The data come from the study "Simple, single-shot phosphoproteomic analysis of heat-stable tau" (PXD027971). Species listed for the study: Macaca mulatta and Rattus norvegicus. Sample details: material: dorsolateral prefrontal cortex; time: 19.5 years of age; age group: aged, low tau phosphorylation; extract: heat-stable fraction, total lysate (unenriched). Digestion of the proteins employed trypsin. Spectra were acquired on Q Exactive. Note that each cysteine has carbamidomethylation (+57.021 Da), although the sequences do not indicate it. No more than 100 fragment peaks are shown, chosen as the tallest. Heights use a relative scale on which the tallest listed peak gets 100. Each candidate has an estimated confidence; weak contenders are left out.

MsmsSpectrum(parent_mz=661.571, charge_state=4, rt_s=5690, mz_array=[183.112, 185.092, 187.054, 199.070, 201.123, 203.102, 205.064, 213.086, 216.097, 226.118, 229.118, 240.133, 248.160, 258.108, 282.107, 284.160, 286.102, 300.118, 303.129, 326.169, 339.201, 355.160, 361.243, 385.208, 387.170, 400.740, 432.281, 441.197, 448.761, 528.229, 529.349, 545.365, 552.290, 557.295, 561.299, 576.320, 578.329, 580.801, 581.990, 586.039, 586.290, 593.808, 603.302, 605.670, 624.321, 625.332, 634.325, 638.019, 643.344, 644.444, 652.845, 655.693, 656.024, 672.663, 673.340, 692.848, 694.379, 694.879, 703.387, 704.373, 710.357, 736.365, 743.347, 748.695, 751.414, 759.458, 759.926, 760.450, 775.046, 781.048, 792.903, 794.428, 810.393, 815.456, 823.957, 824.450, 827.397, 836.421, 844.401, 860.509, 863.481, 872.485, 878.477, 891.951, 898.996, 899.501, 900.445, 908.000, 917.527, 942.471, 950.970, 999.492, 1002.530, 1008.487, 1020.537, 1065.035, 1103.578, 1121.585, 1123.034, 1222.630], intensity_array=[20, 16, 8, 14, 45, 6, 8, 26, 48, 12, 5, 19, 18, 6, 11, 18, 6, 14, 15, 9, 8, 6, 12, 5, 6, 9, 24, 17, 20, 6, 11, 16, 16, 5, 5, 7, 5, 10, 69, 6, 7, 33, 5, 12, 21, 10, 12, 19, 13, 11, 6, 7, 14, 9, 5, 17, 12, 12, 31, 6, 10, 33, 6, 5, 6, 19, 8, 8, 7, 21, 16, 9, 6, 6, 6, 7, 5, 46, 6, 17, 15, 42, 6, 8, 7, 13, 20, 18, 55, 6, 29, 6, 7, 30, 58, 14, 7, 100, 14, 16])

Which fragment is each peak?
529.35 (y4) | 400.74 (y6 2+ +RD) | 580.80 (y10 2+) | 624.32 (y11 2+ +S) | 692.85 (y12 2+ +H) | 736.37 (y13 2+ +S) | 792.90 (y14 2+ +L) | 836.42 (y15 2+ +S) | 900.45 (y16 2+ +Q) | 950.97 (y17 2+ +T) | 634.33 (y17 3+) | 1008.49 (y18 2+ +D) | 672.66 (y18 3+) | 1065.04 (y19 2+ +L) | 710.36 (y19 3+) | 748.70 (y20 3+ +D) | 586.04 (y21 4+ +P) | 216.10 (b2 +TN) | 303.13 (b3 +S) | 743.35 (b21 3+) | 781.05 (b22 3+ +L) | 891.95 (y16-NH3 2+) | 942.47 (y17-NH3 2+) | 999.49 (y18-H2O 2+) | 199.07 (b2-NH3) | 286.10 (b3-NH3) | 282.11 (internal SPD-H2O) | 300.12 (internal SPD) | 326.17 (internal PDL) | 441.20 (internal PDLD) | 586.29 (y21 4+ isotope)

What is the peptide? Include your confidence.
TNSPDLDTQSLSHSSGTDRDLLQR 99%